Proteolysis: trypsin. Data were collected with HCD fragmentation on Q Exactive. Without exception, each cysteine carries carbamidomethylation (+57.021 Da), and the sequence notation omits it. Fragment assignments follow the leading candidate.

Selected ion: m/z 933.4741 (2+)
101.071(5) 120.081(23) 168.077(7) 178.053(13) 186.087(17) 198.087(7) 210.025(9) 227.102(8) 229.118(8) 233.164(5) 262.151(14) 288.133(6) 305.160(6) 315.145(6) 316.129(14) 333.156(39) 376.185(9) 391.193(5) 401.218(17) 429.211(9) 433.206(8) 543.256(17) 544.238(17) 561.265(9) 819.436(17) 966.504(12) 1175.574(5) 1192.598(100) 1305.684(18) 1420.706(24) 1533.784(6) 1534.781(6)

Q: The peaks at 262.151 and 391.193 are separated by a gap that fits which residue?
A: The observed gap, 129.042, agrees with the residue mass of glutamate (E), 129.043.

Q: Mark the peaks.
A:
- y2, 262.151
- y3, 391.193
- y7, 819.436
- y8, 966.504
- y10, 1192.598
- y11, 1305.684
- y12, 1420.706
- y13, 1533.784
- b2, 186.087
- b3, 333.156
- b5, 561.265
- y10-NH3, 1175.574
- b2-H2O, 168.077
- b3-H2O, 315.145
- b3-NH3, 316.129
- b4-NH3, 429.211
- b5-H2O, 543.256
- b5-NH3, 544.238
- a1, 101.071
- a3, 305.160
- PE internal, 227.102
- ID internal, 229.118
- FID internal, 376.185
- GFID internal, 433.206
- imm F, 120.081
- y13 M+1, 1534.781

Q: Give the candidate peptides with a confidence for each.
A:
1. QGFIDLPEFPFALESR (99%)

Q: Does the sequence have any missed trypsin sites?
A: None were missed.

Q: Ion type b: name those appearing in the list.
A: b2, b3 and b5.